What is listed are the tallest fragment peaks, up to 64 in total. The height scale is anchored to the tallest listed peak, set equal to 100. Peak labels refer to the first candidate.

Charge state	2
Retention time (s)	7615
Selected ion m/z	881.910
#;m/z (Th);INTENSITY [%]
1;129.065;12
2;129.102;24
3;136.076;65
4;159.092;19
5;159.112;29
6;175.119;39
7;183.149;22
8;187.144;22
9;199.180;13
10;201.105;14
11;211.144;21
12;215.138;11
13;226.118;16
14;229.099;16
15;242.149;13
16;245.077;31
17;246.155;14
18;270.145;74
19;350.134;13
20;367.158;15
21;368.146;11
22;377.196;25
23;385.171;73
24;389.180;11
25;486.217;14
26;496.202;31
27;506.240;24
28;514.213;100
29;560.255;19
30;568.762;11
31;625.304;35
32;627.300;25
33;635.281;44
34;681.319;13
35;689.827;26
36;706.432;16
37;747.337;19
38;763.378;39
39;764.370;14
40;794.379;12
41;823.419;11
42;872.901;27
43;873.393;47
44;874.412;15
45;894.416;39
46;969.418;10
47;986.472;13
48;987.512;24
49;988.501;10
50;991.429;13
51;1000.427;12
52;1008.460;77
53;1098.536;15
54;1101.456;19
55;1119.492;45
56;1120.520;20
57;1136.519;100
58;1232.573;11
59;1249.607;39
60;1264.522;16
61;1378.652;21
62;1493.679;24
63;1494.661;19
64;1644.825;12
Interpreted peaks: 175.119 y1+, 246.155 y2+, 377.196 y3+, 506.240 y4+, 635.281 y5+, 763.378 y6+, 894.416 y7+, 1008.460 y8+, 1136.519 y9+, 568.762 y9++, 1249.607 y10+, 625.304 y10++, 1378.652 y11+, 689.827 y11++, 1493.679 y12+, 747.337 y12++, 270.145 b2+, 385.171 b3+, 514.213 b4+, 627.300 b5+, 991.429 y8-NH3+, 1119.492 y9-NH3+, 560.255 y9-NH3++, 1232.573 y10-NH3+, 681.319 y11-NH3++, 367.158 b3-H2O+, 368.146 b3-NH3+, 496.202 b4-H2O+, 242.149 a2+, 486.217 a4+, 872.901 precursor-H2O++, 873.393 precursor-NH3++, 245.077 internal DE
Candidate: [Formyl]-LQDEIQNMKEEMAR [high, 85%]; alternatively none of these [very low, 15%]
Elemental formula: C71H119N21O27S2
Share of listed intensity explained: 68%
Cleavages seen: 12 of 13
Source protein: Vimentin (VIM, P08670)
Protein positions: 365-378
Order not shown by the fragments: L1-Q2

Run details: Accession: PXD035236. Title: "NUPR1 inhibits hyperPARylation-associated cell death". Species: Homo sapiens. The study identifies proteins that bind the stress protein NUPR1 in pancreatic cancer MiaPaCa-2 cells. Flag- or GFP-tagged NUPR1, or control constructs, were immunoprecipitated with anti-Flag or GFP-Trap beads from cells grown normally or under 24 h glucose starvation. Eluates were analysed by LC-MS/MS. The sample: strain: MiaPaCa-2; material: cell lysate immunoprecipitate; genotype: Flag-NUPR1 overexpression; treatment: glucose starvation; time: 24 h; extract: anti-Flag immunoprecipitation. Protein cleavage by trypsin. The peptide ions were fragmented by HCD; the mass spectrometer was Q Exactive Plus.